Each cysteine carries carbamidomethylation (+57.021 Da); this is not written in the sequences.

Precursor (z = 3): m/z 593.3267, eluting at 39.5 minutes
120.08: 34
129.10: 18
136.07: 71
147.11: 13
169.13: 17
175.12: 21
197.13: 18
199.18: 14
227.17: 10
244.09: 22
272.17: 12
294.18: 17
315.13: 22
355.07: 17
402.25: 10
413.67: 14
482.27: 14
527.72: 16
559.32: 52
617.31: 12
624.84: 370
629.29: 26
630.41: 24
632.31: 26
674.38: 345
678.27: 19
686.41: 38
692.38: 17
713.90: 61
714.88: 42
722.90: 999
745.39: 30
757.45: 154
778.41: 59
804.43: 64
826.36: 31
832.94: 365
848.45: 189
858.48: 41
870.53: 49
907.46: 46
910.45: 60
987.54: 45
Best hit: LGYPVMIRPSYVLGGR
Match confidence: high
Modified residues: none
Chemical formula: C82H132N22O20S
Calculated monoisotopic mass: 1776.9709 Da
Precursor mass error: -7.1 ppm
Matched intensity: 75%
Backbone bonds with an ion: 9 of 15
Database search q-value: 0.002
Protein: Carbamoyl phosphate synthase arginine-specific large chain, chloroplastic (PPAR00522_LOCUS9383, A0A7S0YCQ4)
Annotation: 722.90 -> y13^2; 624.84 -> y11^2; 832.94 -> y15^2; 674.38 -> y12^2; 848.45 -> y8; 136.07 -> immonium Y; 804.43 -> y14^2; 713.90 -> y13-H2O^2; 559.32 -> y10^2; 987.54 -> y9-NH3; 175.12 -> y1; 197.13 -> int. PV; 169.13 -> int. PV-CO; 482.27 -> y13^3; 402.25 -> y4

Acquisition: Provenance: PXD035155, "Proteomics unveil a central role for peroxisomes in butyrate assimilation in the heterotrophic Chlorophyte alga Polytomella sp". Taxon: Polytomella sp. SAG 198.80. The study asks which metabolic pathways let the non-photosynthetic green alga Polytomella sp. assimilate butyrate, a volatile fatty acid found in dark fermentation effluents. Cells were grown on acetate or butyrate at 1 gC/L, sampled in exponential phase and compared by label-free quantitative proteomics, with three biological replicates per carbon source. Sample details: strain: SAG 198.80; material: cells; medium: HAP medium with acetate (1 gC/L); time: exponential growth phase. Proteolysis was carried out with trypsin. Spectrometer: Q Exactive HF.